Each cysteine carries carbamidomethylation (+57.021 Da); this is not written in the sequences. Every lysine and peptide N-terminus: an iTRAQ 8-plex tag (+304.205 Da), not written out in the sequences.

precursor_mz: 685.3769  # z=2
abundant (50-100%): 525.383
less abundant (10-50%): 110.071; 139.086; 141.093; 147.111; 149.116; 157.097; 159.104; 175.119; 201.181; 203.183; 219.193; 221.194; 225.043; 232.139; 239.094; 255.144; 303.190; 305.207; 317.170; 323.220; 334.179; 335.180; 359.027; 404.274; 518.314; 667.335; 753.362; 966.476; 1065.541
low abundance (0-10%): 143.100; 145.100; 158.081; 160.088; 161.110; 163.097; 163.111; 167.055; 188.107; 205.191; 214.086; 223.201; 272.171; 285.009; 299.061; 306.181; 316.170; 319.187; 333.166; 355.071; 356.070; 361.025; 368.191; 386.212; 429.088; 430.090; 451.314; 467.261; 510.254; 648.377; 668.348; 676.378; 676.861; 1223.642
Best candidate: VNVGPTHEGR
Conf.: 65%
Next best: something else (prob. 35%)
Measured neutral mass: 1368.739 Da
Annotated peaks: 175.12 is y1 | 232.14 is y2 | 753.36 is y7 | 966.48 is y9 | 404.27 is b1 | 518.31 is b2 | 676.38 is precursor-H2O^2 | 676.86 is precursor-NH3^2 | 110.07 is imm. H

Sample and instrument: The sample comes from Penaeus vannamei. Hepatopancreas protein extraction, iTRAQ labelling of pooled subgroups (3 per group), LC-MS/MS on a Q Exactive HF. Conditions of this sample: material: hepatopancreas; treatment: white spot syndrome virus infection; time: 12 h post infection. The peptides come from proteins digested with trypsin. MS/MS acquired on Q Exactive HF.